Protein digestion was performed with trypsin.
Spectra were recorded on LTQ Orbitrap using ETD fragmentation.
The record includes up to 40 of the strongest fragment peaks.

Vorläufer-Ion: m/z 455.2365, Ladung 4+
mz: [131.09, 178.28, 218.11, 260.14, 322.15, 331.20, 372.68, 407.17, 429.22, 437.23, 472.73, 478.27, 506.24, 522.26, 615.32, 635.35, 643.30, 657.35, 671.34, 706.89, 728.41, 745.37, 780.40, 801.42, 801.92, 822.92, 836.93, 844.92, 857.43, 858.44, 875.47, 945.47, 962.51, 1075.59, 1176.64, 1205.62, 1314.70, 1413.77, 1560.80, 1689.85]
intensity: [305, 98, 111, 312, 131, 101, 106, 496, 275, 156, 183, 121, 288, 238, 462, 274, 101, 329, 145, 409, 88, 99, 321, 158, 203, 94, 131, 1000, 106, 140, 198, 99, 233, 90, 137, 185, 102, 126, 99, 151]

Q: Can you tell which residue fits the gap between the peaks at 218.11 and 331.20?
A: Difference 113.09, in line with leucine or isoleucine (L/I) (residue mass 113.08).

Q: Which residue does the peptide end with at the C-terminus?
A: Lysine, written K.

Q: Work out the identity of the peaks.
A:
522.26 y4
131.09 z1 +K
260.14 z2 +E
407.17 z3 +M(ox)
506.24 z4 +V
643.30 z5 +H
322.15 z5(2+)
372.68 z6(2+) +T
857.43 z7 +L
429.22 z7(2+)
472.73 z8(2+) +S
671.34 z11(2+) +HLF
801.42 z13(2+) +LF
836.93 z14(2+) +A
218.11 c2 +EA
331.20 c3 +L
478.27 c4 +F
615.32 c5 +H
728.41 c6 +L
875.47 c7 +F
962.51 c8 +S
1075.59 c9 +L
1176.64 c10 +T
657.35 c11(2+) +H
706.89 c12(2+) +V
780.40 c13(2+) +M(ox)
844.92 c14(2+) +E
858.44 z7+1
945.47 z8+1
1205.62 z10+1
801.92 z13(2+) M+1

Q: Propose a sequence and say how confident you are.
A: EALFHLFSLTHVM(ox)EK
ID confidence: secure, 99%

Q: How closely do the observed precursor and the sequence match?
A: Theory gives m/z 455.2368; the error is then -0.7 ppm.